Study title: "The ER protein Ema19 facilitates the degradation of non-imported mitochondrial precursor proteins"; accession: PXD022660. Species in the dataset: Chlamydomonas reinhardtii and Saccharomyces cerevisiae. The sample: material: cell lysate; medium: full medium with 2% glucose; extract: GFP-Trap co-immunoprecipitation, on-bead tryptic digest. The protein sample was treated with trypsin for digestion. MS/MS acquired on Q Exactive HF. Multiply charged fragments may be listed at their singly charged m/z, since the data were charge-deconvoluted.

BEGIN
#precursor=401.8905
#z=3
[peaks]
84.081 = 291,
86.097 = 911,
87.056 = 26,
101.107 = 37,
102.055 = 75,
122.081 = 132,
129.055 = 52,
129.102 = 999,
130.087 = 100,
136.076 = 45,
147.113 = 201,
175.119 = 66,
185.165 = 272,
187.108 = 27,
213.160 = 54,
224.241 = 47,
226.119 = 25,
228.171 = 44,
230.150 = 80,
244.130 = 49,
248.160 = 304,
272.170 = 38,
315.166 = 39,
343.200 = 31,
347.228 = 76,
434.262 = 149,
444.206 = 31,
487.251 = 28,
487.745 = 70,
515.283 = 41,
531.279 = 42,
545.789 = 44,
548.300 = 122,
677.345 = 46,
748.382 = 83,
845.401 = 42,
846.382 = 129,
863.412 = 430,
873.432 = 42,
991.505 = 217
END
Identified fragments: K-NH3 immonium at 84.081; L/I immonium at 86.097; N immonium at 87.056; K immonium at 101.107; E immonium at 102.055; y1-H2O at 129.102; y1-NH3 at 130.087; y1 at 147.113; a2 at 185.165; int SV at 187.108; b2 at 213.160; int VK at 228.171; y2-H2O at 230.150; int KD at 244.130; y2 at 248.160; int KDA at 315.166; int VKD at 343.200; y3 at 347.228; y4 at 434.262; int KDAE at 444.206; y9-H2O^2+ at 487.251; y9-NH3^2+ at 487.745; y5-NH3 at 531.279; y10^2+ at 545.789; y5 at 548.300; y6 at 677.345; y7 at 748.382; y8-H2O at 845.401; y8-NH3 at 846.382; y8 at 863.412; y9 at 991.505
Best hit: IVKDAENSVTK
ID confidence: 99%
Chemical formula: C51H90N14O19 | Monoisotopic mass: 1202.6507 Da | Error: -0.8 ppm | Bond coverage: 10 of 10 | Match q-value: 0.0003 | Source protein: Protein SCP160 (SCP160, P06105) | Residues: 932-942 | Species: Saccharomyces cerevisiae | Neutral mass: 1202.650 Da | Order not fixed by the main ion series: none